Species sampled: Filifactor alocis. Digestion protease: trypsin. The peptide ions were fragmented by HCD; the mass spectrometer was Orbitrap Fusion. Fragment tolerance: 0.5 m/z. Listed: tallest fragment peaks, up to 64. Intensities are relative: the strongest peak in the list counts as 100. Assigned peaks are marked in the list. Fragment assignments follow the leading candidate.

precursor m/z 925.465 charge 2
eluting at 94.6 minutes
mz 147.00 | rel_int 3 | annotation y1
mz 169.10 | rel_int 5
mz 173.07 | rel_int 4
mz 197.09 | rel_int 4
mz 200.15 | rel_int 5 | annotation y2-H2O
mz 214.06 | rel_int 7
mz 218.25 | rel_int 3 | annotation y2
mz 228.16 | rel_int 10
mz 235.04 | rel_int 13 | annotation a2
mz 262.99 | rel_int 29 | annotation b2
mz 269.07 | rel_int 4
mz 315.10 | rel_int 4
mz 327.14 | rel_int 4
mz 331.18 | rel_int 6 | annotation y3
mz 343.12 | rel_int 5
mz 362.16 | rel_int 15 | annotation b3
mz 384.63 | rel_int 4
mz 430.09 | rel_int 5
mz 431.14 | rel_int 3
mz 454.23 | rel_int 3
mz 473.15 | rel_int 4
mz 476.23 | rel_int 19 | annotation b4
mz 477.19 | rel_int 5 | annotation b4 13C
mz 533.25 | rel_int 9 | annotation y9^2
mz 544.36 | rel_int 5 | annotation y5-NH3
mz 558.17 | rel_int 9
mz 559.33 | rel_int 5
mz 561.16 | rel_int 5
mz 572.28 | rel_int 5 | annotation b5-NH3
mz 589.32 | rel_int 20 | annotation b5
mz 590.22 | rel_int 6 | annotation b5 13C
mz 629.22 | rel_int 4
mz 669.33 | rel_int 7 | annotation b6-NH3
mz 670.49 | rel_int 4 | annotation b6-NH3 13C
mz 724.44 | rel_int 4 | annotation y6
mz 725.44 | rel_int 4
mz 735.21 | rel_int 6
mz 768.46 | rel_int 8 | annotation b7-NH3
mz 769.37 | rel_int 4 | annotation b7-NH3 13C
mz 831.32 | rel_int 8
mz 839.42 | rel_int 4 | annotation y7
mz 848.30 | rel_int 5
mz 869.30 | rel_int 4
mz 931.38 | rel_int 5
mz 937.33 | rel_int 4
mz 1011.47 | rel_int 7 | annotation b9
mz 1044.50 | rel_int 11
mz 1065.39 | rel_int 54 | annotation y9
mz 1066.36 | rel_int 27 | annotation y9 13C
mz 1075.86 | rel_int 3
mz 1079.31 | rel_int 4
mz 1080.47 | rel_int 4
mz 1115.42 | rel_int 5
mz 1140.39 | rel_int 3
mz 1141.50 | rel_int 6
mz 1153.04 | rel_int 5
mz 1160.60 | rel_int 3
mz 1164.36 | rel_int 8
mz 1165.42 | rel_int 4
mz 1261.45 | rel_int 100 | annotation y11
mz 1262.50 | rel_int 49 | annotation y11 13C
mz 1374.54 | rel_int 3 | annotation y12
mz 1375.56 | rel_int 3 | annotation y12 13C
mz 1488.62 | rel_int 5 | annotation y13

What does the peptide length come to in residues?
Its length is 16 residues.

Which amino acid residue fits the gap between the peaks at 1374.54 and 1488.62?
A difference of 114.08 is observed; it matches asparagine (N), residue mass 114.04.

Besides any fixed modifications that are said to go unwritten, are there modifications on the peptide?
None to report.

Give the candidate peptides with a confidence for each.
1) DFVNLPVPEDYTEIAK (confidence 99%)

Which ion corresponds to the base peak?
m/z 1261.45, ion y11, the last 11 residues (PVPEDYTEIAK), charge 1+.